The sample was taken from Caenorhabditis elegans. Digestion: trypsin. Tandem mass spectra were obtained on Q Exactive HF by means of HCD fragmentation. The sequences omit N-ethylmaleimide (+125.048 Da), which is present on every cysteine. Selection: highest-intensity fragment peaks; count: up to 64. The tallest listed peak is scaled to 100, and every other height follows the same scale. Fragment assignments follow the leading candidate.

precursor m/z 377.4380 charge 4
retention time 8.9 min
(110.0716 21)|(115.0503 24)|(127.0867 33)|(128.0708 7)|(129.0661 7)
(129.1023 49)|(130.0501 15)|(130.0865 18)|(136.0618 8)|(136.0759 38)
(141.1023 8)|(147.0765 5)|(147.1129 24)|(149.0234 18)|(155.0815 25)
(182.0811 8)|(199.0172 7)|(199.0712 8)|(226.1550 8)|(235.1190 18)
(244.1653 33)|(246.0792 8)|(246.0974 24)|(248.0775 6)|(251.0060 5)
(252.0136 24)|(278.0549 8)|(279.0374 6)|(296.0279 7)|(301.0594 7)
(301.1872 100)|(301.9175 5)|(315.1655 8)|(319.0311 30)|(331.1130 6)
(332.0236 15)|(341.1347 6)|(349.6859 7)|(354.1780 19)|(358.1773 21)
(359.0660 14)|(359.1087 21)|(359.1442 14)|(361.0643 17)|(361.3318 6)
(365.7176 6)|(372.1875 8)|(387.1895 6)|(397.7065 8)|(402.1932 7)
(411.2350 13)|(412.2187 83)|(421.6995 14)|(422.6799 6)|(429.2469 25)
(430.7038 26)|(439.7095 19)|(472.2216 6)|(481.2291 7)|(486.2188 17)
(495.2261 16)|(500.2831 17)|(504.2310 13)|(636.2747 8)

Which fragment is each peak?
147.1129 → y1 +K
244.1653 → y2 +P
301.1872 → y3 +G
429.2469 → y4 +Q
500.2831 → y5 +A
315.1655 → y6^2 +E
387.1895 → y8^2 +GS
372.1875 → b2 +EK(gg)
439.7095 → b7^2
504.2310 → b8^2 +E
129.1023 → y1-H2O
130.0865 → y1-NH3
226.1550 → y2-H2O
411.2350 → y4-H2O
412.2187 → y4-NH3
354.1780 → b2-H2O
430.7038 → b7-H2O^2
495.2261 → b8-H2O^2
127.0867 → internal GP-CO
155.0815 → internal GP
235.1190 → internal PH
636.2747 → internal PHQGSE
110.0716 → imm H

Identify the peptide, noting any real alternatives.
* EK(gg)PHQGSEAQGPK, probability 99%

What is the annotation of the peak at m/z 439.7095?
mz=439.7095; ion=b7^2; description=the first 7 residues (EKPHQGS), charge 2+

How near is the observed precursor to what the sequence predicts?
Since the calculated m/z is 377.4378, the error works out to +0.4 ppm.

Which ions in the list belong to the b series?
b2, b7 and b8.